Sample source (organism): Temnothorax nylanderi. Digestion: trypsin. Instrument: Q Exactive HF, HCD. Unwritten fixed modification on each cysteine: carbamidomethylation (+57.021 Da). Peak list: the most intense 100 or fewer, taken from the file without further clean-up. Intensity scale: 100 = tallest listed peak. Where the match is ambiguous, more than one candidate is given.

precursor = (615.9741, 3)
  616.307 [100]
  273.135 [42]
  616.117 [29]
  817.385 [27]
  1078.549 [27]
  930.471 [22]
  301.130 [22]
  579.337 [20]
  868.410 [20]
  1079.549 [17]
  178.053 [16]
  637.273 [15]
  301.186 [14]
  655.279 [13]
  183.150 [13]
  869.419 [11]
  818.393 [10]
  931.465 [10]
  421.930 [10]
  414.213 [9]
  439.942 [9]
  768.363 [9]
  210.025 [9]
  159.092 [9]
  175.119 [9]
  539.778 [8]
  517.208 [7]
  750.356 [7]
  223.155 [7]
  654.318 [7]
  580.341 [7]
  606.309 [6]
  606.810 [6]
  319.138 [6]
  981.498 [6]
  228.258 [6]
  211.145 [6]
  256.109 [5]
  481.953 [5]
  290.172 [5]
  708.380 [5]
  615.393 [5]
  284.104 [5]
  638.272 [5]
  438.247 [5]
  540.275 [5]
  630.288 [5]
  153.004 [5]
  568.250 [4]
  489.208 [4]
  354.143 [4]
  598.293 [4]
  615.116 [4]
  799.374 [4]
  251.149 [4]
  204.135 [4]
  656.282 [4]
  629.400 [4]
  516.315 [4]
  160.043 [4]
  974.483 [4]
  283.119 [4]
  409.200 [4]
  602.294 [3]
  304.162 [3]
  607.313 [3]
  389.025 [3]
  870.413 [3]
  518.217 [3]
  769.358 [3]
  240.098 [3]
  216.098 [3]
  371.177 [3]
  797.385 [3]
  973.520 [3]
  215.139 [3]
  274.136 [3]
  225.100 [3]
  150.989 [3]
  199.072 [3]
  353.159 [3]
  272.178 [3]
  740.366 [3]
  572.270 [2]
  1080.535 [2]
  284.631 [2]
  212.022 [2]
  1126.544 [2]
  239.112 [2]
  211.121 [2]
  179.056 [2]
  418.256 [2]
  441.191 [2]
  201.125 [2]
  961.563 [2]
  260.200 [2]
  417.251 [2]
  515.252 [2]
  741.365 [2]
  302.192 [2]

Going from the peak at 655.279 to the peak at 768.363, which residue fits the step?
The spacing of 113.084 matches leucine or isoleucine (L/I), whose residue mass is 113.084.

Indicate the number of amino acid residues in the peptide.
A total of 16 residues.

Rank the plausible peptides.
HSQSQSIPICEPGHIR 99%

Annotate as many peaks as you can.
175.119 (y1) | 225.100 (b2) | 284.631 (b5++) | 290.172 (y5++) | 319.138 (b6-H2O++) | 353.159 (b3) | 371.177 (internal-PIC) | 539.778 (y9++) | 540.275 (y9++ M+1) | 568.250 (b5) | 579.337 (y5) | 580.341 (y5 M+1) | 637.273 (b6-H2O) | 638.272 (b6-H2O M+1) | 655.279 (b6) | 656.282 (b6 M+1) | 708.380 (y6) | 740.366 (a7) | 741.365 (a7 M+1) | 750.356 (b7-H2O) | 768.363 (b7) | 868.410 (y7) | 869.419 (y7 M+1) | 981.498 (y8) | 1078.549 (y9) | 1079.549 (y9 M+1)
Probably mixed in: NWIYSEHPGK, charge 2, m/z 615.80; its peaks: 204.135 (y2) | 301.130 (b2) | 301.186 (y3) | 414.213 (b3) | 438.247 (y4) | 654.318 (y6) | 817.385 (y7) | 930.471 (y8)